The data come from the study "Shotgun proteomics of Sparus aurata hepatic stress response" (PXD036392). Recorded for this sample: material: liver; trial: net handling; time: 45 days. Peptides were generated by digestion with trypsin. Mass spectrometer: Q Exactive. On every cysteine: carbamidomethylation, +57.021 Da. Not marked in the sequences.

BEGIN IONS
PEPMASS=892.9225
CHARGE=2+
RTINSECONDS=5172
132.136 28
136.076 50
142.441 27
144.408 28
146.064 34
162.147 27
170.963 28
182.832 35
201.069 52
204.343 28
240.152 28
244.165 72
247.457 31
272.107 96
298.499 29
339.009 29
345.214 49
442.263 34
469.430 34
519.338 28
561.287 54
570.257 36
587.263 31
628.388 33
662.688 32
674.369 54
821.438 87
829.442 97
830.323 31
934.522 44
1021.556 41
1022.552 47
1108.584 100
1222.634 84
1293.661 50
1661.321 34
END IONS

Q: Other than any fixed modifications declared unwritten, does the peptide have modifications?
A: No modifications to list.

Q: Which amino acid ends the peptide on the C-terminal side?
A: K, that is, lysine.

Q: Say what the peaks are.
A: 201.069 b2-18 | 244.165 y2 | 272.107 b3-18 | 345.214 y3 | 561.287 y5 | 674.369 y6 | 821.438 y7 | 934.522 y8 | 1021.556 y9 | 1022.552 y9 13C | 1108.584 y10 | 1222.634 y11 | 1293.661 y12

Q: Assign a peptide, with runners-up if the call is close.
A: {"MSASDANSSIFLTDTPK": "99%"}

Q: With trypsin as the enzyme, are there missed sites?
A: None.

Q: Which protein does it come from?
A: Tryptophan--tRNA ligase, cytoplasmic (WARS1, A0A671TUY3), residues 356 to 372.

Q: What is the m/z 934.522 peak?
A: Peak at m/z 934.522, assigned y8: the last 8 residues (IFLTDTPK), charge 1+.

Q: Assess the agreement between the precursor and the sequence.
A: Theory gives m/z 892.9222; the error is then +0.3 ppm.